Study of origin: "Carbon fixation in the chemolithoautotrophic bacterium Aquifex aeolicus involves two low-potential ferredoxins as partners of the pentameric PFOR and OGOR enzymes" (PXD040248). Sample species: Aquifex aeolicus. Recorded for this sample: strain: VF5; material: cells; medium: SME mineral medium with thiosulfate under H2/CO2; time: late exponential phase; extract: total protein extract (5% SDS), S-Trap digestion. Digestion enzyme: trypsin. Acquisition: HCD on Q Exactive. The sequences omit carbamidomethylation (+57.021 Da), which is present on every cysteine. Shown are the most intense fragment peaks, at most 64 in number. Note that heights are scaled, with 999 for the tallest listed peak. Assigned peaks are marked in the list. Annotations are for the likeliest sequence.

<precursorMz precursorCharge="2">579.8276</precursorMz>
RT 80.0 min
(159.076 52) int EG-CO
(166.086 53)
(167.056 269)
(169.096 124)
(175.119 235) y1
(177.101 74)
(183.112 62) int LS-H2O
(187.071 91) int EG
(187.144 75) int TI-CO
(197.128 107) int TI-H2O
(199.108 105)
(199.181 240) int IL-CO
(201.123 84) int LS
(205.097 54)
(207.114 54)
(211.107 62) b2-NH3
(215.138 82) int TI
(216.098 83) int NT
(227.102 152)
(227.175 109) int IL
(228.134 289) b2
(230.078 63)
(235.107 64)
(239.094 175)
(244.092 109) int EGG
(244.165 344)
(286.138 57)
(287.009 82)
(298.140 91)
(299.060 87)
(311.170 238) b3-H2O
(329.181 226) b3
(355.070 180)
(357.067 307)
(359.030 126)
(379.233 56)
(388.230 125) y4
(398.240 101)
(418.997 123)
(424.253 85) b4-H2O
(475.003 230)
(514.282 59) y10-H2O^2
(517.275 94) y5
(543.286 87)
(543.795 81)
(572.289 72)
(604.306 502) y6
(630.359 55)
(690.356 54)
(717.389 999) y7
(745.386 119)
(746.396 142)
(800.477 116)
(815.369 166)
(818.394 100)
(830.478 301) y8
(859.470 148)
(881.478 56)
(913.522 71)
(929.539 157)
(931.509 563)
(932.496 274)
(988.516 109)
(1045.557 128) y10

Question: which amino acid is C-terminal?
Arginine (R)

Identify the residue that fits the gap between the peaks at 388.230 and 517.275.
Observed 129.045, residue mass 129.043, matched to glutamate (E).

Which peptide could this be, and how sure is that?
INTILSEGGVR - near certain, 99%

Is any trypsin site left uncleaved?
None were missed.

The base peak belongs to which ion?
The peak at m/z 717.389 belongs to y7, i.e. the last 7 residues (LSEGGVR), charge 1+.

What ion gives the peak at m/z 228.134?
The peak at m/z 228.134 is the ion b2, which here means the first 2 residues (IN), charge 1+.